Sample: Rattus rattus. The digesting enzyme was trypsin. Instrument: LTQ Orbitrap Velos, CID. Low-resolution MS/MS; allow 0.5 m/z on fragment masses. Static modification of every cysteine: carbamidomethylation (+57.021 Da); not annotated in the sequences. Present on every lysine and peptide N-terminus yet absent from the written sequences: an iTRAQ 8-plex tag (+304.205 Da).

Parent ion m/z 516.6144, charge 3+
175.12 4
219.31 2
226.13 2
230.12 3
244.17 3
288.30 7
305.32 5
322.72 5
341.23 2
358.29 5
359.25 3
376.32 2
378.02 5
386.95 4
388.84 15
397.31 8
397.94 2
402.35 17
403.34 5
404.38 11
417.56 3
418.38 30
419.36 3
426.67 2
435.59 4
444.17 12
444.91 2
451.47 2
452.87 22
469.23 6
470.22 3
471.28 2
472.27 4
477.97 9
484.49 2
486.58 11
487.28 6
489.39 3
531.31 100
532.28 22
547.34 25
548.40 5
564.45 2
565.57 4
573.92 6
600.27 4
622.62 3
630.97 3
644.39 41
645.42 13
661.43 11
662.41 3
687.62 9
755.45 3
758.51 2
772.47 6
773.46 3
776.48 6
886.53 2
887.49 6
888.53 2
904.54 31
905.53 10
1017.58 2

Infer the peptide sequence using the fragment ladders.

Precursor at m/z 516.6144 and 3+, hence neutral mass 1546.821 Da.

y ladder (C-terminus first), start = water + proton (19.018):
y1 175.12: +156.10 = R
y2 288.30: +113.18 = L/I
y3 402.35: +114.05 = N
y4 531.31: +128.96 = E
y5 644.39: +113.08 = L/I
y6 772.47: +128.08 = Q
y7 887.49: +115.02 = D
Remainder from the last y ion to MH+: 660.34 = unidentified residues

We read the b series from the N-terminus, starting from a proton (1.007):
b1 418.38: +417.37 = L/I with the terminal +304.21
b2 547.34: +128.96 = E
b3 661.43: +114.09 = N
b4 776.48: +115.05 = D
b5 904.54: +128.06 = Q
b6 1017.58: +113.04 = L/I

Calculated mass 1546.826 Da; matched peptide LENDQIENLR. Telling L from I takes more than these masses.

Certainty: 99%
Interpreted peaks:
y1 175.12
y2 288.30
y5++ 322.72
y6++ 386.95
b4++ 388.84
y3 402.35
y3 M+1 403.34
b1 418.38
b1 M+1 419.36
y7++ or b5-H2O++ 444.17
b5++ 452.87
y4 531.31
y4 M+1 532.28
b2 547.34
b2 M+1 548.40
b7++ 573.92
b8++ 630.97
y5 644.39
y5 M+1 645.42
b3 661.43
b3 M+1 662.41
b9++ 687.62
y6-NH3 755.45
y6 772.47
y6 M+1 773.46
b4 776.48
y7 887.49
y7 M+1 888.53
b5 904.54
b5 M+1 905.53
b6 1017.58